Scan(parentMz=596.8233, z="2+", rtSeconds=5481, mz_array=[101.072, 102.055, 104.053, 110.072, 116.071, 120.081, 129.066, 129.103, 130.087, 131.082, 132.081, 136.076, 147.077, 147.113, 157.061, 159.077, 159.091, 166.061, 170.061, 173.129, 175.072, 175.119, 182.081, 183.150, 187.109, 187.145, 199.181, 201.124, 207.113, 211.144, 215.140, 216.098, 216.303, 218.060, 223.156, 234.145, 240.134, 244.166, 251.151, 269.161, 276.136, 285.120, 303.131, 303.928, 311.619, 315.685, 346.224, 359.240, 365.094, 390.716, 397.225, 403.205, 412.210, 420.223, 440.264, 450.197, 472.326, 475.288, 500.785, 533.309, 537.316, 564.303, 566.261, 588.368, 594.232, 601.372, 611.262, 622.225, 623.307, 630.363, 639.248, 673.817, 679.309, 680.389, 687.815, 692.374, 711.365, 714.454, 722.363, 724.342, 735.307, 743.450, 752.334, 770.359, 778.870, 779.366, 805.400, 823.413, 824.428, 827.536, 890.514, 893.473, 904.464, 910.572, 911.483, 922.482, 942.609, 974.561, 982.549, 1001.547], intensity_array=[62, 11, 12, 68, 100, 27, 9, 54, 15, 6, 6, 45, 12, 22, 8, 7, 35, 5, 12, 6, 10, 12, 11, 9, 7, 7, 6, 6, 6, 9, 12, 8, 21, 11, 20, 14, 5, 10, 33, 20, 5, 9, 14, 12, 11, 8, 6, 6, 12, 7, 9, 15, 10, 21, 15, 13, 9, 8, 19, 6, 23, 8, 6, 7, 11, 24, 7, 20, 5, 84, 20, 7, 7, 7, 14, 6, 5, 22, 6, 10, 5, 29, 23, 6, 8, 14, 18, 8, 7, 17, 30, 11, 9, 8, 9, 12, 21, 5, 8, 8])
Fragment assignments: 147.113 y1 +K, 234.145 y2 +S, 420.223 y3 +W, 533.309 y4 +L, 630.363 y5 +P, 315.685 y5^2, 743.450 y6 +L, 890.514 y7 +F, 175.072 b2 +SS, 303.131 b3 +Q, 450.197 b4 +F, 129.103 y1-H2O, 130.087 y1-NH3, 1001.547 y8-NH3, 500.785 y8-H2O^2, 157.061 b2-H2O, 285.120 b3-H2O, 147.077 a2, 397.225 int PLW, 101.072 immonium Q, 120.081 immonium F, 159.091 immonium W
Interpretation: SSQFLPLWSK
Confidence: firm, 99%
Other contenders: none
Modified residues: none; Calculated monoisotopic mass: 1191.6288 Da; Matched intensity: 33%; Bond coverage: 8 of 9; Source protein: Kelch-like ECH-associated protein 1 (Keap1, Q9Z2X8); Neutral mass: 1191.632 Da; Stretches of unproven order: none

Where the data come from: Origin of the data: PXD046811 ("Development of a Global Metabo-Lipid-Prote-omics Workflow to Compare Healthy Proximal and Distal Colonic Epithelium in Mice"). Organism(s): Mus musculus. Protein cleavage by trypsin. Mass spectrometer Q Exactive HF-X, fragmentation HCD.